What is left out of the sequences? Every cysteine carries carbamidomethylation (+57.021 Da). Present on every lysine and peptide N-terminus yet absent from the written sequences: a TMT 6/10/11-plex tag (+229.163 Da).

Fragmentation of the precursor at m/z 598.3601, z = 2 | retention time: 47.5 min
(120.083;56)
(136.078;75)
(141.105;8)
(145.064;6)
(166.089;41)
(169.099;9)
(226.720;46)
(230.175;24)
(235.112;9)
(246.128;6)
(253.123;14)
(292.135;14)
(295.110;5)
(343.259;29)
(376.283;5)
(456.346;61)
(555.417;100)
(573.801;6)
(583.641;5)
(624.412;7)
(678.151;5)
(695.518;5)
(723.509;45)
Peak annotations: 120.08 is immonium F, 136.08 is immonium Y, 141.11 is PA-CO internal, 145.06 is GS internal, 166.09 is y1, 169.10 is PA internal, 230.18 is intact tag, 235.11 is y2-H2O, 253.12 is y2, 292.14 is y3-H2O, 343.26 is b1, 456.35 is b2, 555.42 is b3, 695.52 is a5, 723.51 is b5
Candidate: LLVPAYGSF (confidence 99%)
Monoisotopic mass: 1194.6852 Da; Precursor mass error: +17.1 ppm; Share of listed intensity explained: 85%; Observed mass: 1194.706 Da; Order taken from the database: P4-A5, Y6-G7

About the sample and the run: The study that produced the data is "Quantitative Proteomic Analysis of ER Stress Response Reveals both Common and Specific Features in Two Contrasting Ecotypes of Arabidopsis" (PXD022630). Sample origin: Arabidopsis thaliana. Recorded for this sample: material: whole seedlings. Protease used: trypsin. Instrument = Q Exactive; fragmentation = HCD.